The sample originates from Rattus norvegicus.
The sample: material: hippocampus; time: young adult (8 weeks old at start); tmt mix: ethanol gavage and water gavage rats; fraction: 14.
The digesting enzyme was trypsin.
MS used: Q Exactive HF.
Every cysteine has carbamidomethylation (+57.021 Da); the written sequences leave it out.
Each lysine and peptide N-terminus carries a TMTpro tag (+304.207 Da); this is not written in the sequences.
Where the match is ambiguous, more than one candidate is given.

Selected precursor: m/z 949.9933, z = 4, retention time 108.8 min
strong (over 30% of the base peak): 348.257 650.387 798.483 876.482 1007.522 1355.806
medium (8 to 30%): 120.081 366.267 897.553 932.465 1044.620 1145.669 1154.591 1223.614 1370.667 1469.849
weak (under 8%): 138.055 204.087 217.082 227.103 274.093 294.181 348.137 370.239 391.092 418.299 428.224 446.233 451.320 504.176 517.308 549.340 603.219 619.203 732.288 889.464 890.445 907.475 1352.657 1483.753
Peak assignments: 517.308 is y5; 798.483 is y8; 897.553 is y9; 1044.620 is y10; 1145.669 is y11; 1355.806 is y13; 1469.849 is y14; 418.299 is b1; 549.340 is b2; 650.387 is b3; 876.482 is b5; 1007.522 is b6; 1154.591 is b7; 1370.667 is b9; 1483.753 is b10; 1223.614 is b8-H2O; 1352.657 is b9-H2O; 217.082 is int(SE); 227.103 is int(PE); 391.092 is int(CDD); 504.176 is int(LCDD); 120.081 is imm. F
Match: LMTPEMFSEILCDDLDLNPLTFVPAIASAIR (99%)
PTMs: only the fixed ones; Molecular formula: C164[13C]7H275N37[15N]2O51S3; Precursor error: -0.5 ppm; Share of listed intensity explained: 73%; Backbone bonds with an ion: 15 of 30; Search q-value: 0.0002; Observed mass: 3795.944 Da; Order taken from the database: P4-E5, S8-E9, L11-L17, P19-L20, P24-I26, A27-R31